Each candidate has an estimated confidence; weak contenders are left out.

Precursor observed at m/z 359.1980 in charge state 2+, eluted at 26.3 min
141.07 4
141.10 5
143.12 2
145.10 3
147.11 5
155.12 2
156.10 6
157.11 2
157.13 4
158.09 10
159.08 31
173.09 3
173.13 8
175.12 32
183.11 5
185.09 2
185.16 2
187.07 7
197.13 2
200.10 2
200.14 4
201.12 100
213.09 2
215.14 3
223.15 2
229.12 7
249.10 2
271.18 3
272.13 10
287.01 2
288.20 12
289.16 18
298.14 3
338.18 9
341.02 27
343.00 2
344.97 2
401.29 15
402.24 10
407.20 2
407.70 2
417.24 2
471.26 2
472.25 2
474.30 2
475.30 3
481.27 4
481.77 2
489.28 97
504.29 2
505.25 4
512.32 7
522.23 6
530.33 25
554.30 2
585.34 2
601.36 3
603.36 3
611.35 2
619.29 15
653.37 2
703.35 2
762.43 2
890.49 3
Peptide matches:
* DISIGGR - 0.75
* other - 0.25
Precursor neutral mass: 716.381 Da
Fragment assignments: 157.11 -> y1-H2O; 158.09 -> y1-NH3; 175.12 -> y1; 201.12 -> a2; 229.12 -> b2; 272.13 -> y3-NH3; 289.16 -> y3; 298.14 -> b3-H2O; 471.26 -> y5-H2O; 472.25 -> y5-NH3; 489.28 -> y5; 585.34 -> y6-NH3

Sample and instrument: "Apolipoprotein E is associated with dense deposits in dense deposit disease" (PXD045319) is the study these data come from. In terms of species, the sample is from Homo sapiens. Cleavage enzyme: trypsin.